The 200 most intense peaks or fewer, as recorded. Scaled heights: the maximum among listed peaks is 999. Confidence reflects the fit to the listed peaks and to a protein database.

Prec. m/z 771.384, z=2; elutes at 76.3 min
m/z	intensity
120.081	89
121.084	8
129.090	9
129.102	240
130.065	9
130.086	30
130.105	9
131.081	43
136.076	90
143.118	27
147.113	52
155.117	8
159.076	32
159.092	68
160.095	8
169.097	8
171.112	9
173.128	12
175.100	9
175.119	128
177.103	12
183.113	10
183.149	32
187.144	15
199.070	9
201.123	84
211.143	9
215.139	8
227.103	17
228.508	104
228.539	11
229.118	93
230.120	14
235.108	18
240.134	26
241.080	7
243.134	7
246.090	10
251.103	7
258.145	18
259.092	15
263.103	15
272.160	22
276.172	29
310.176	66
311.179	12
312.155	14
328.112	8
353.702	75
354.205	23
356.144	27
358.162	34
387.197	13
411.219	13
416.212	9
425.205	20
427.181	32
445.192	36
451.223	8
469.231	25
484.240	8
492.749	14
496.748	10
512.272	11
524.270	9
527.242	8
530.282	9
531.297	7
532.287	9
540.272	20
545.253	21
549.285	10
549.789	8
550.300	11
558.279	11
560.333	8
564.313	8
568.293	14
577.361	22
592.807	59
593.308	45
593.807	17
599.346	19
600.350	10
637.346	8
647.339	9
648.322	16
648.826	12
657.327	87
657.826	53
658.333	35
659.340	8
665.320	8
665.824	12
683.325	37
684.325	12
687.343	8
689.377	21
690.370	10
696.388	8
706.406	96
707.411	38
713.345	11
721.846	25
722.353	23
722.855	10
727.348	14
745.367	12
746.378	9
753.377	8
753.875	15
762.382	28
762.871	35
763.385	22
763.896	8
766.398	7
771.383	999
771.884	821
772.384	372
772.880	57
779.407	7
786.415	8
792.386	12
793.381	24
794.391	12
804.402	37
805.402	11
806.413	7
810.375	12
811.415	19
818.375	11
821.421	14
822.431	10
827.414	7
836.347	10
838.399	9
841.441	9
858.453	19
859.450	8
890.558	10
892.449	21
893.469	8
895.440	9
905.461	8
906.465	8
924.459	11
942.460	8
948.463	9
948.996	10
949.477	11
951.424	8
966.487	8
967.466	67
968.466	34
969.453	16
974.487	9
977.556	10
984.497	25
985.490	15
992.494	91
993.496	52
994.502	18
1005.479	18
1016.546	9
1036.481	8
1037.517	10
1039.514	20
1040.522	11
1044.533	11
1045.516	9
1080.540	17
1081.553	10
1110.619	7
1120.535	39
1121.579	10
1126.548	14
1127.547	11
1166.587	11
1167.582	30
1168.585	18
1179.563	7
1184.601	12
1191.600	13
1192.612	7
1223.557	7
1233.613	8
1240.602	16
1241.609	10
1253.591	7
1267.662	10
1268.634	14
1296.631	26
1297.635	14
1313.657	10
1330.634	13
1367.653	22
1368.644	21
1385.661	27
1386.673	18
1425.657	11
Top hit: VEESIYDEFVRR (99%)
Mods: none
Elemental formula: C68H104N18O23
Matched intensity: 62%
Bonds covered: 9 of 11
Source protein: Aldehyde dehydrogenase 1A1 (ALDH1A1, P00352)
Residues: 311-322
Observed mass: 1540.753 Da
Order not fixed by the main ion series: F9-R11
Ions assigned: 175.119 is y1; 577.361 is y4; 706.406 is y5; 821.421 is y6; 411.219 is y6^2; 984.497 is y7; 492.749 is y7^2; 549.285 is y8^2; 1184.601 is y9; 592.807 is y9^2; 1313.657 is y10; 657.327 is y10^2; 721.846 is y11^2; 229.118 is b2; 358.162 is b3; 445.192 is b4; 558.279 is b5; 1367.653 is b11; 560.333 is y4-NH3; 689.377 is y5-NH3; 804.402 is y6-NH3; 966.487 is y7-H2O; 967.466 is y7-NH3; 484.240 is y7-NH3^2; 1080.540 is y8-NH3; 1166.587 is y9-H2O; 1167.582 is y9-NH3; 1296.631 is y10-NH3; 648.322 is y10-H2O^2; 1425.657 is y11-NH3; 713.345 is y11-NH3^2; 427.181 is b4-H2O; 540.272 is b5-H2O; 201.123 is a2; 530.282 is a5; 762.382 is p-H2O^2; 762.871 is p-NH3^2; 771.383 is p^2; 241.080 is int. EE-H2O; 259.092 is int. EE; 532.287 is int. EFVR; 120.081 is imm. F; 136.076 is imm. Y; 121.084 is imm. F M+1; 230.120 is b2 M+1; 549.789 is y8^2 M+1; 593.308 is y9^2 M+1; 593.807 is y9^2 M+2; 648.826 is y10-H2O^2 M+1; 657.826 is y10^2 M+1; 658.333 is y10^2 M+2; 707.411 is y5 M+1; 722.353 is y11^2 M+1; 722.855 is y11^2 M+2; 771.884 is p^2 M+1; 772.384 is p^2 M+2; 772.880 is p^2 M+3; 805.402 is y6-NH3 M+1; 822.431 is y6 M+1; 968.466 is y7-NH3 M+1; 1081.553 is y8-NH3 M+1; 1168.585 is y9-NH3 M+1; 1297.635 is y10-NH3 M+1

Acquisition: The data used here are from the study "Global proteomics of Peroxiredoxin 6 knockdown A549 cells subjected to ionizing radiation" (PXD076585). The sample was obtained from Homo sapiens. Experimental condition: strain: A549; material: cells. Digestion was done with trypsin. MS2 spectra: HCD, acquired on Orbitrap Exploris 480.